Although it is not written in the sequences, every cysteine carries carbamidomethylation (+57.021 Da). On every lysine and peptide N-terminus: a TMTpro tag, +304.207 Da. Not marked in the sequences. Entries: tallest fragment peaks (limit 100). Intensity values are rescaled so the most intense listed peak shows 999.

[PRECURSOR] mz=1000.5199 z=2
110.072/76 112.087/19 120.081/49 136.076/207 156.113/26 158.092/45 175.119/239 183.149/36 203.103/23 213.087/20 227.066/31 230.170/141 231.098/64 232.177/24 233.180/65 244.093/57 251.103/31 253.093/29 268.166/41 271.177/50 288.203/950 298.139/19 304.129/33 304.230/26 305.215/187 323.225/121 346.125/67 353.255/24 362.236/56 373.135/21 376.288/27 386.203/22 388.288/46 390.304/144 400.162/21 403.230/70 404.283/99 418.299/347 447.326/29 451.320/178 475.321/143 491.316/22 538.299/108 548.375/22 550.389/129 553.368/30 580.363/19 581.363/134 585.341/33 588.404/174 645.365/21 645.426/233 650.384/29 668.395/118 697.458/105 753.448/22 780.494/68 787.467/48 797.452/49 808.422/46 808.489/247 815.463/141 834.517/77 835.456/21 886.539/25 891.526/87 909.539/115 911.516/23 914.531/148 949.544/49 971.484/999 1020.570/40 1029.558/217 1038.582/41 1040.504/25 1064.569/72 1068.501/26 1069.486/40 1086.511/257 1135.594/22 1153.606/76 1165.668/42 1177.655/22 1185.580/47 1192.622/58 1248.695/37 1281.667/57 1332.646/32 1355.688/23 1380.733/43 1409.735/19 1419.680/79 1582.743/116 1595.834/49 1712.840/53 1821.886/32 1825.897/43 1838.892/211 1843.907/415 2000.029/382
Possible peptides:
* LYSFVN[Deamidated]YYLEDLR | 99%
Mods: deamidation on N6
Mass error: -0.5 ppm
Bonds covered: 11 of 12
Protein: Myomesin-1 (LOC103059929, A0A9F2WCQ1)
Protein positions: 79-91
Taxon: Python bivittatus
Residues whose order the peaks leave open: L9-E10
Peak annotations: 112.09 (R-NH3 immonium) | 120.08 (F immonium) | 136.08 (Y immonium) | 158.09 (y1-NH3) | 175.12 (y1) | 251.10 (int. YS) | 271.18 (y2-NH3) | 288.20 (y2) | 305.22 (intact tag) | 386.20 (y3-NH3) | 390.30 (a1) | 403.23 (y3) | 418.30 (b1) | 553.37 (a2) | 581.36 (b2) | 650.38 (b3-H2O) | 668.40 (b3) | 787.47 (a4) | 797.45 (b4-H2O) | 808.42 (y6) | 815.46 (b4) | 886.54 (a5) | 914.53 (b5) | 971.48 (y7) | 1029.56 (b6) | 1068.50 (y8-H2O) | 1069.49 (y8-NH3) | 1086.51 (y8) | 1185.58 (y9) | 1192.62 (b7) | 1332.65 (y10) | 1355.69 (b8) | 1419.68 (y11) | 1582.74 (y12) | 1712.84 (b11) | 2000.03 (precursor)

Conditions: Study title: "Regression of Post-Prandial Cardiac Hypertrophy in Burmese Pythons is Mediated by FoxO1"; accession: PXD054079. Organism(s): Python bivittatus. Sample conditions: material: heart ventricle tissue; mixed: pooled feeding timepoints (TMT multiplex). The proteins underwent trypsin digestion. MS instrument: Q Exactive HF-X. Fragment peaks have been charge-reduced to 1+ wherever their charge could be determined.